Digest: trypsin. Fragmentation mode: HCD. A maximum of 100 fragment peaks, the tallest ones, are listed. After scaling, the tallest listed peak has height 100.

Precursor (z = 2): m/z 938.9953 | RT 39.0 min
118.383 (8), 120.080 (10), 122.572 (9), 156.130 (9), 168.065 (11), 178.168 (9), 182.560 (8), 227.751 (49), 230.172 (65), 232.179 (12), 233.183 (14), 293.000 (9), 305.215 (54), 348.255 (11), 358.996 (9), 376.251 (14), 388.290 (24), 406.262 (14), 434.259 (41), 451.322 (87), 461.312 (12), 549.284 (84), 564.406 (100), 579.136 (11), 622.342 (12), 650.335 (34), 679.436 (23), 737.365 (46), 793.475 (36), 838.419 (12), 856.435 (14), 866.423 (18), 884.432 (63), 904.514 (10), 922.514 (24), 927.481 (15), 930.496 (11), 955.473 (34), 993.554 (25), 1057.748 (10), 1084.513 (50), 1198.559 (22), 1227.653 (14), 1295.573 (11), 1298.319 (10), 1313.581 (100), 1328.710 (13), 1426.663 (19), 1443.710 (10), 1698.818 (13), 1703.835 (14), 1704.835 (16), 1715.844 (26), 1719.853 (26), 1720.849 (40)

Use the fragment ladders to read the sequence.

The neutral mass is 1875.976 Da for the 2+ precursor at m/z 938.9953.

Here is the y series, read from the C-terminus and starting from water plus a proton (19.018):
y1 451.322: +432.304 = K(+304.21)
y2 564.406: +113.084 = L/I
y3 679.436: +115.030 = D
y4 793.475: +114.039 = N
y5 922.514: +129.039 = E
y6 993.554: +71.040 = A
y8 1227.653: +234.099 = a gap consistent with A + Y, or F + S, or H + P
y9 1328.710: +101.057 = T
Gap from the last y ion to MH+: 548.27 = a gap consistent with D + E, after taking off the terminal +304.21

Beginning at a proton (1.007), read the b ions from the N-terminus:
b1 434.259: +433.252 = E with the terminal +304.21
b2 549.284: +115.025 = D
b3 650.335: +101.051 = T
b4 737.365: +87.030 = S
b5 884.432: +147.067 = F
b6 955.473: +71.041 = A
b7 1084.513: +129.040 = E
b8 1198.559: +114.046 = N
b9 1313.581: +115.022 = D
b10 1426.663: +113.082 = L/I
From the last b ion to the whole peptide (MH+ - H2O): 432.31 = K(+304.21)

Record: peptide [+304.2071]-EDTSFAENDIK[+304.2071], matched; mass 1875.971 Da, calculated. These steps cannot tell L from I.

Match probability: 0.99
Peak assignments:
m/z 1313.581: b9
m/z 564.406: y2
m/z 451.322: y1
m/z 549.284: b2
m/z 884.432: b5
m/z 305.215: intact tag
m/z 1084.513: b7
m/z 737.365: b4
m/z 434.259: b1
m/z 793.475: y4
m/z 955.473: b6
m/z 650.335: b3
m/z 993.554: y6
m/z 922.514: y5
m/z 679.436: y3
m/z 1198.559: b8
m/z 1426.663: b10
m/z 866.423: b5-H2O
m/z 927.481: a6
m/z 856.435: a5
m/z 1227.653: y8
m/z 406.262: a1
m/z 1328.710: y9
m/z 622.342: a3
m/z 1295.573: b9-H2O
m/z 1443.710: y10
m/z 120.080: imm(F)
m/z 904.514: y5-H2O